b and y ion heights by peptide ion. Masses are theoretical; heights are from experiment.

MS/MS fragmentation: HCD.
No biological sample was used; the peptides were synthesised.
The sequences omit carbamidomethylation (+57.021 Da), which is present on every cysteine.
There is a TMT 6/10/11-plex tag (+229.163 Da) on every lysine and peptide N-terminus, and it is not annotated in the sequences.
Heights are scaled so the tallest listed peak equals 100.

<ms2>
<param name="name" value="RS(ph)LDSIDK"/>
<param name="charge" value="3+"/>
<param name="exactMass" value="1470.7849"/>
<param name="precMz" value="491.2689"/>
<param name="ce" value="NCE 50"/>
<msms>
  <Peak Mz="376.276" RelativeIntensity="100" annotation="y1"/>
  <Peak Mz="491.303" RelativeIntensity="69" annotation="y2"/>
  <Peak Mz="193.639" RelativeIntensity="63" annotation="b1(2+)"/>
  <Peak Mz="277.138" RelativeIntensity="26" annotation="b2(2+)"/>
  <Peak Mz="386.271" RelativeIntensity="13" annotation="b1"/>
  <Peak Mz="391.194" RelativeIntensity="11" annotation="b4(2+)"/>
  <Peak Mz="691.419" RelativeIntensity="10" annotation="y4"/>
  <Peak Mz="604.387" RelativeIntensity="6" annotation="y3"/>
  <Peak Mz="806.446" RelativeIntensity="3" annotation="y5"/>
</msms>
</ms2>

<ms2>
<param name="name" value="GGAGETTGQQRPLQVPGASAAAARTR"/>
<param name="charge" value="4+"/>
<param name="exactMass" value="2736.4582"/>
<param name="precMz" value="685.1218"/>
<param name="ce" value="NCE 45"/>
<msms>
  <Peak Mz="805.926" RelativeIntensity="100" annotation="b14(2+)"/>
  <Peak Mz="601.314" RelativeIntensity="94" annotation="b5"/>
  <Peak Mz="1011.532" RelativeIntensity="74" annotation="b19(2+)"/>
  <Peak Mz="514.783" RelativeIntensity="65" annotation="y11(2+)"/>
  <Peak Mz="1028.560" RelativeIntensity="52" annotation="y11"/>
  <Peak Mz="472.272" RelativeIntensity="51" annotation="b4"/>
  <Peak Mz="702.362" RelativeIntensity="41" annotation="b6"/>
  <Peak Mz="741.897" RelativeIntensity="41" annotation="b13(2+)"/>
  <Peak Mz="415.250" RelativeIntensity="38" annotation="b3"/>
  <Peak Mz="175.119" RelativeIntensity="36" annotation="y1"/>
  <Peak Mz="636.828" RelativeIntensity="36" annotation="b11(2+)"/>
  <Peak Mz="628.347" RelativeIntensity="35" annotation="y13(2+)"/>
  <Peak Mz="803.410" RelativeIntensity="31" annotation="b7"/>
  <Peak Mz="855.460" RelativeIntensity="26" annotation="b15(2+)"/>
  <Peak Mz="685.355" RelativeIntensity="25" annotation="b12(2+)"/>
  <Peak Mz="733.415" RelativeIntensity="25" annotation="y15(2+)"/>
  <Peak Mz="645.379" RelativeIntensity="19" annotation="y6"/>
  <Peak Mz="860.431" RelativeIntensity="19" annotation="b8"/>
  <Peak Mz="988.490" RelativeIntensity="19" annotation="b9"/>
  <Peak Mz="931.507" RelativeIntensity="18" annotation="y10"/>
  <Peak Mz="574.342" RelativeIntensity="17" annotation="y5"/>
  <Peak Mz="932.497" RelativeIntensity="16" annotation="b17(2+)"/>
  <Peak Mz="276.167" RelativeIntensity="15" annotation="y2"/>
  <Peak Mz="344.213" RelativeIntensity="15" annotation="b2"/>
  <Peak Mz="716.416" RelativeIntensity="13" annotation="y7"/>
  <Peak Mz="402.228" RelativeIntensity="12" annotation="y8(2+)"/>
  <Peak Mz="287.192" RelativeIntensity="11" annotation="b1"/>
  <Peak Mz="1116.548" RelativeIntensity="11" annotation="b10"/>
  <Peak Mz="358.712" RelativeIntensity="9" annotation="y7(2+)"/>
  <Peak Mz="564.318" RelativeIntensity="9" annotation="y12(2+)"/>
  <Peak Mz="1133.604" RelativeIntensity="9" annotation="y22(2+)"/>
  <Peak Mz="323.193" RelativeIntensity="8" annotation="y6(2+)"/>
  <Peak Mz="489.279" RelativeIntensity="8" annotation="y15(3+)"/>
  <Peak Mz="503.305" RelativeIntensity="7" annotation="y4"/>
  <Peak Mz="874.485" RelativeIntensity="7" annotation="y9"/>
  <Peak Mz="968.016" RelativeIntensity="7" annotation="b18(2+)"/>
  <Peak Mz="287.675" RelativeIntensity="6" annotation="y5(2+)"/>
  <Peak Mz="466.257" RelativeIntensity="6" annotation="y10(2+)"/>
  <Peak Mz="437.746" RelativeIntensity="5" annotation="y9(2+)"/>
  <Peak Mz="684.889" RelativeIntensity="5" annotation="y14(2+)"/>
  <Peak Mz="1127.628" RelativeIntensity="5" annotation="y12"/>
  <Peak Mz="1153.606" RelativeIntensity="5" annotation="b23(2+)"/>
  <Peak Mz="252.156" RelativeIntensity="3" annotation="y4(2+)"/>
  <Peak Mz="432.268" RelativeIntensity="3" annotation="y3"/>
  <Peak Mz="875.495" RelativeIntensity="3" annotation="y17(2+)"/>
  <Peak Mz="1047.051" RelativeIntensity="3" annotation="b20(2+)"/>
  <Peak Mz="1069.083" RelativeIntensity="3" annotation="y21(2+)"/>
  <Peak Mz="1018.559" RelativeIntensity="2" annotation="y20(2+)"/>
  <Peak Mz="1162.115" RelativeIntensity="2" annotation="y23(2+)"/>
  <Peak Mz="419.234" RelativeIntensity="1" annotation="y13(3+)"/>
  <Peak Mz="679.375" RelativeIntensity="1" annotation="y20(3+)"/>
  <Peak Mz="939.524" RelativeIntensity="1" annotation="y18(2+)"/>
</msms>
</ms2>

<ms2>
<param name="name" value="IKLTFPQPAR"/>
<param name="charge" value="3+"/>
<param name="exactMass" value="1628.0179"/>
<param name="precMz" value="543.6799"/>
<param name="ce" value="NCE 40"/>
<msms>
  <Peak Mz="531.360" RelativeIntensity="100" annotation="b5(2+)"/>
  <Peak Mz="457.826" RelativeIntensity="73" annotation="b4(2+)"/>
  <Peak Mz="175.119" RelativeIntensity="72" annotation="y1"/>
  <Peak Mz="643.915" RelativeIntensity="54" annotation="b7(2+)"/>
  <Peak Mz="568.320" RelativeIntensity="40" annotation="y5"/>
  <Peak Mz="350.760" RelativeIntensity="27" annotation="b2(2+)"/>
  <Peak Mz="407.302" RelativeIntensity="24" annotation="b3(2+)"/>
  <Peak Mz="343.209" RelativeIntensity="23" annotation="y3"/>
  <Peak Mz="343.254" RelativeIntensity="17" annotation="b1"/>
  <Peak Mz="715.389" RelativeIntensity="12" annotation="y6"/>
  <Peak Mz="816.436" RelativeIntensity="11" annotation="y7"/>
  <Peak Mz="929.520" RelativeIntensity="8" annotation="y8"/>
  <Peak Mz="727.960" RelativeIntensity="7" annotation="b9(2+)"/>
  <Peak Mz="579.886" RelativeIntensity="6" annotation="b6(2+)"/>
  <Peak Mz="284.664" RelativeIntensity="5" annotation="y5(2+)"/>
  <Peak Mz="471.267" RelativeIntensity="3" annotation="y4"/>
  <Peak Mz="914.644" RelativeIntensity="3" annotation="b4"/>
  <Peak Mz="1061.712" RelativeIntensity="3" annotation="b5"/>
  <Peak Mz="813.596" RelativeIntensity="2" annotation="b3"/>
  <Peak Mz="246.156" RelativeIntensity="1" annotation="y2"/>
  <Peak Mz="692.442" RelativeIntensity="1" annotation="b8(2+)"/>
</msms>
</ms2>

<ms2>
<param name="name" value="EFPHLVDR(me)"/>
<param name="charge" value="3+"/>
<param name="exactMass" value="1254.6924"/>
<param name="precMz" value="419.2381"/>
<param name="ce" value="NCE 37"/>
<msms>
  <Peak Mz="506.281" RelativeIntensity="100" annotation="b2"/>
  <Peak Mz="359.213" RelativeIntensity="76" annotation="b1"/>
  <Peak Mz="189.135" RelativeIntensity="49" annotation="y1"/>
  <Peak Mz="516.314" RelativeIntensity="31" annotation="y4"/>
  <Peak Mz="403.230" RelativeIntensity="25" annotation="y3"/>
  <Peak Mz="603.334" RelativeIntensity="7" annotation="b3"/>
  <Peak Mz="304.162" RelativeIntensity="6" annotation="y2"/>
  <Peak Mz="653.373" RelativeIntensity="5" annotation="y5"/>
  <Peak Mz="370.700" RelativeIntensity="4" annotation="b4(2+)"/>
  <Peak Mz="327.190" RelativeIntensity="3" annotation="y5(2+)"/>
  <Peak Mz="375.716" RelativeIntensity="2" annotation="y6(2+)"/>
  <Peak Mz="740.393" RelativeIntensity="2" annotation="b4"/>
  <Peak Mz="750.426" RelativeIntensity="1" annotation="y6"/>
</msms>
</ms2>

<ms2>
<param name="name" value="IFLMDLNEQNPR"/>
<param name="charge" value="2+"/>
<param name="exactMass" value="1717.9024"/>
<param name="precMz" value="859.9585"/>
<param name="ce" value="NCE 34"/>
<msms>
  <Peak Mz="343.254" RelativeIntensity="100" annotation="b1"/>
  <Peak Mz="870.443" RelativeIntensity="86" annotation="y7"/>
  <Peak Mz="849.474" RelativeIntensity="69" annotation="b5"/>
  <Peak Mz="490.323" RelativeIntensity="54" annotation="b2"/>
  <Peak Mz="1376.663" RelativeIntensity="48" annotation="y11"/>
  <Peak Mz="603.407" RelativeIntensity="38" annotation="b3"/>
  <Peak Mz="1116.510" RelativeIntensity="34" annotation="y9"/>
  <Peak Mz="272.172" RelativeIntensity="32" annotation="y2"/>
  <Peak Mz="514.273" RelativeIntensity="29" annotation="y4"/>
  <Peak Mz="1205.644" RelativeIntensity="17" annotation="b8"/>
  <Peak Mz="175.119" RelativeIntensity="16" annotation="y1"/>
  <Peak Mz="1229.594" RelativeIntensity="15" annotation="y10"/>
  <Peak Mz="962.558" RelativeIntensity="13" annotation="b6"/>
  <Peak Mz="985.470" RelativeIntensity="12" annotation="y8"/>
</msms>
</ms2>

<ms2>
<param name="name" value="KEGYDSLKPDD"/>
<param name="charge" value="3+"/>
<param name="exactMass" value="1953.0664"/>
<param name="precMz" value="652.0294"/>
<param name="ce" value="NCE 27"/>
<msms>
  <Peak Mz="526.295" RelativeIntensity="100" annotation="b5(2+)"/>
  <Peak Mz="358.739" RelativeIntensity="24" annotation="b2(2+)"/>
  <Peak Mz="346.124" RelativeIntensity="23" annotation="y3"/>
  <Peak Mz="903.498" RelativeIntensity="13" annotation="y6"/>
  <Peak Mz="804.982" RelativeIntensity="12" annotation="b8(2+)"/>
  <Peak Mz="569.811" RelativeIntensity="10" annotation="b6(2+)"/>
  <Peak Mz="626.353" RelativeIntensity="9" annotation="b7(2+)"/>
  <Peak Mz="468.781" RelativeIntensity="8" annotation="b4(2+)"/>
  <Peak Mz="294.218" RelativeIntensity="5" annotation="b1(2+)"/>
  <Peak Mz="387.250" RelativeIntensity="5" annotation="b3(2+)"/>
  <Peak Mz="703.382" RelativeIntensity="5" annotation="y4"/>
  <Peak Mz="816.466" RelativeIntensity="1" annotation="y5"/>
  <Peak Mz="1018.525" RelativeIntensity="1" annotation="y7"/>
</msms>
</ms2>

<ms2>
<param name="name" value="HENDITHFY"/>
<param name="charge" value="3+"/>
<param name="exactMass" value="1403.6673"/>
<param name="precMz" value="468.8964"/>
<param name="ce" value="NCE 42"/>
<msms>
  <Peak Mz="725.342" RelativeIntensity="100" annotation="b4"/>
  <Peak Mz="367.229" RelativeIntensity="87" annotation="b1"/>
  <Peak Mz="363.174" RelativeIntensity="68" annotation="b4(2+)"/>
  <Peak Mz="496.272" RelativeIntensity="24" annotation="b2"/>
  <Peak Mz="182.081" RelativeIntensity="23" annotation="y1"/>
  <Peak Mz="305.661" RelativeIntensity="23" annotation="b3(2+)"/>
  <Peak Mz="610.315" RelativeIntensity="17" annotation="b3"/>
  <Peak Mz="184.118" RelativeIntensity="15" annotation="b1(2+)"/>
  <Peak Mz="838.426" RelativeIntensity="12" annotation="b5"/>
  <Peak Mz="248.639" RelativeIntensity="11" annotation="b2(2+)"/>
  <Peak Mz="466.208" RelativeIntensity="8" annotation="y3"/>
  <Peak Mz="329.150" RelativeIntensity="5" annotation="y2"/>
  <Peak Mz="567.256" RelativeIntensity="3" annotation="y4"/>
  <Peak Mz="939.473" RelativeIntensity="3" annotation="b6"/>
</msms>
</ms2>

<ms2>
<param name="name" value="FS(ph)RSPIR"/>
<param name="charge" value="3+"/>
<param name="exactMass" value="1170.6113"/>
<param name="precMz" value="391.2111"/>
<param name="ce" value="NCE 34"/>
<msms>
  <Peak Mz="385.256" RelativeIntensity="100" annotation="y3"/>
  <Peak Mz="175.119" RelativeIntensity="97" annotation="y1"/>
  <Peak Mz="472.288" RelativeIntensity="52" annotation="y4"/>
  <Peak Mz="193.132" RelativeIntensity="33" annotation="y3(2+)"/>
  <Peak Mz="288.203" RelativeIntensity="23" annotation="y2"/>
  <Peak Mz="377.239" RelativeIntensity="13" annotation="b1"/>
  <Peak Mz="314.698" RelativeIntensity="8" annotation="y5(2+)"/>
  <Peak Mz="236.648" RelativeIntensity="5" annotation="y4(2+)"/>
</msms>
</ms2>

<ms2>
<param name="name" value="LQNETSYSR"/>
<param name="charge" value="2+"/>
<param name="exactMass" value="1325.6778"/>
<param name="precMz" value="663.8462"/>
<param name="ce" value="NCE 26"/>
<msms>
  <Peak Mz="714.398" RelativeIntensity="100" annotation="b4"/>
  <Peak Mz="613.294" RelativeIntensity="99" annotation="y5"/>
  <Peak Mz="175.119" RelativeIntensity="98" annotation="y1"/>
  <Peak Mz="984.438" RelativeIntensity="91" annotation="y8"/>
  <Peak Mz="343.254" RelativeIntensity="86" annotation="b1"/>
  <Peak Mz="902.478" RelativeIntensity="66" annotation="b6"/>
  <Peak Mz="1152.573" RelativeIntensity="66" annotation="b8"/>
  <Peak Mz="1065.541" RelativeIntensity="49" annotation="b7"/>
  <Peak Mz="471.313" RelativeIntensity="43" annotation="b2"/>
  <Peak Mz="856.380" RelativeIntensity="42" annotation="y7"/>
  <Peak Mz="585.356" RelativeIntensity="32" annotation="b3"/>
  <Peak Mz="815.446" RelativeIntensity="31" annotation="b5"/>
  <Peak Mz="512.246" RelativeIntensity="19" annotation="y4"/>
  <Peak Mz="742.337" RelativeIntensity="18" annotation="y6"/>
</msms>
</ms2>

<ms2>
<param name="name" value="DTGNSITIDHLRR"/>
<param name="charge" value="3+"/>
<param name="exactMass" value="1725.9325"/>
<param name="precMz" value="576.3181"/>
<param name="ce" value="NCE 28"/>
<msms>
  <Peak Mz="291.185" RelativeIntensity="100" annotation="y4(2+)"/>
  <Peak Mz="175.119" RelativeIntensity="36" annotation="y1"/>
  <Peak Mz="1146.584" RelativeIntensity="35" annotation="b9"/>
  <Peak Mz="704.341" RelativeIntensity="34" annotation="b5"/>
  <Peak Mz="617.309" RelativeIntensity="20" annotation="b4"/>
  <Peak Mz="776.918" RelativeIntensity="20" annotation="b12(2+)"/>
  <Peak Mz="691.879" RelativeIntensity="12" annotation="y12(2+)"/>
  <Peak Mz="581.363" RelativeIntensity="11" annotation="y4"/>
  <Peak Mz="817.425" RelativeIntensity="11" annotation="b6"/>
  <Peak Mz="918.473" RelativeIntensity="9" annotation="b7"/>
  <Peak Mz="345.197" RelativeIntensity="8" annotation="b1"/>
  <Peak Mz="503.266" RelativeIntensity="7" annotation="b3"/>
  <Peak Mz="809.474" RelativeIntensity="7" annotation="y6"/>
  <Peak Mz="696.390" RelativeIntensity="5" annotation="y5"/>
  <Peak Mz="910.522" RelativeIntensity="5" annotation="y7"/>
  <Peak Mz="446.245" RelativeIntensity="4" annotation="b2"/>
  <Peak Mz="455.764" RelativeIntensity="4" annotation="y7(2+)"/>
  <Peak Mz="348.699" RelativeIntensity="3" annotation="y5(2+)"/>
  <Peak Mz="444.304" RelativeIntensity="3" annotation="y3"/>
  <Peak Mz="642.325" RelativeIntensity="3" annotation="b10(2+)"/>
  <Peak Mz="331.220" RelativeIntensity="2" annotation="y2"/>
  <Peak Mz="405.241" RelativeIntensity="2" annotation="y6(2+)"/>
  <Peak Mz="641.355" RelativeIntensity="2" annotation="y11(2+)"/>
  <Peak Mz="698.867" RelativeIntensity="2" annotation="b11(2+)"/>
  <Peak Mz="1031.557" RelativeIntensity="2" annotation="b8"/>
  <Peak Mz="1396.727" RelativeIntensity="2" annotation="b11"/>
  <Peak Mz="512.307" RelativeIntensity="1" annotation="y8(2+)"/>
</msms>
</ms2>

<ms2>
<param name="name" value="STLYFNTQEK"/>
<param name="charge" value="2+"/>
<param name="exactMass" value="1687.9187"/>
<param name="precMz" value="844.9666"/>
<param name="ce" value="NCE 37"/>
<msms>
  <Peak Mz="531.334" RelativeIntensity="100" annotation="b3"/>
  <Peak Mz="418.250" RelativeIntensity="91" annotation="b2"/>
  <Peak Mz="694.397" RelativeIntensity="86" annotation="b4"/>
  <Peak Mz="376.276" RelativeIntensity="75" annotation="y1"/>
  <Peak Mz="317.202" RelativeIntensity="51" annotation="b1"/>
  <Peak Mz="505.318" RelativeIntensity="40" annotation="y2"/>
  <Peak Mz="841.466" RelativeIntensity="34" annotation="b5"/>
  <Peak Mz="848.468" RelativeIntensity="34" annotation="y5"/>
  <Peak Mz="995.536" RelativeIntensity="34" annotation="y6"/>
  <Peak Mz="734.425" RelativeIntensity="31" annotation="y4"/>
  <Peak Mz="633.377" RelativeIntensity="28" annotation="y3"/>
  <Peak Mz="955.509" RelativeIntensity="28" annotation="b6"/>
  <Peak Mz="1158.599" RelativeIntensity="22" annotation="y7"/>
  <Peak Mz="1056.556" RelativeIntensity="9" annotation="b7"/>
  <Peak Mz="1271.683" RelativeIntensity="8" annotation="y8"/>
  <Peak Mz="1184.615" RelativeIntensity="7" annotation="b8"/>
  <Peak Mz="1313.657" RelativeIntensity="7" annotation="b9"/>
  <Peak Mz="1372.731" RelativeIntensity="6" annotation="y9"/>
</msms>
</ms2>

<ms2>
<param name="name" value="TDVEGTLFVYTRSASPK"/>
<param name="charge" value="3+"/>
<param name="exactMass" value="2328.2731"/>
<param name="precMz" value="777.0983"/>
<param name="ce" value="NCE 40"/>
<msms>
  <Peak Mz="446.245" RelativeIntensity="100" annotation="b2"/>
  <Peak Mz="473.328" RelativeIntensity="76" annotation="y2"/>
  <Peak Mz="832.425" RelativeIntensity="37" annotation="b6"/>
  <Peak Mz="945.509" RelativeIntensity="33" annotation="b7"/>
  <Peak Mz="376.276" RelativeIntensity="32" annotation="y1"/>
  <Peak Mz="718.430" RelativeIntensity="27" annotation="y5"/>
  <Peak Mz="674.356" RelativeIntensity="25" annotation="b4"/>
  <Peak Mz="1092.578" RelativeIntensity="23" annotation="b8"/>
  <Peak Mz="545.313" RelativeIntensity="22" annotation="b3"/>
  <Peak Mz="560.361" RelativeIntensity="20" annotation="y3"/>
  <Peak Mz="731.377" RelativeIntensity="17" annotation="b5"/>
  <Peak Mz="828.470" RelativeIntensity="17" annotation="y13(2+)"/>
  <Peak Mz="631.398" RelativeIntensity="14" annotation="y4"/>
  <Peak Mz="331.218" RelativeIntensity="13" annotation="b1"/>
  <Peak Mz="942.525" RelativeIntensity="13" annotation="y15(2+)"/>
  <Peak Mz="892.991" RelativeIntensity="10" annotation="y14(2+)"/>
  <Peak Mz="316.202" RelativeIntensity="9" annotation="y4(2+)"/>
  <Peak Mz="1138.642" RelativeIntensity="9" annotation="y8"/>
  <Peak Mz="806.433" RelativeIntensity="8" annotation="b12(2+)"/>
  <Peak Mz="1191.646" RelativeIntensity="8" annotation="b9"/>
  <Peak Mz="237.168" RelativeIntensity="4" annotation="y2(2+)"/>
  <Peak Mz="1237.710" RelativeIntensity="4" annotation="y9"/>
  <Peak Mz="692.893" RelativeIntensity="3" annotation="y10(2+)"/>
</msms>
</ms2>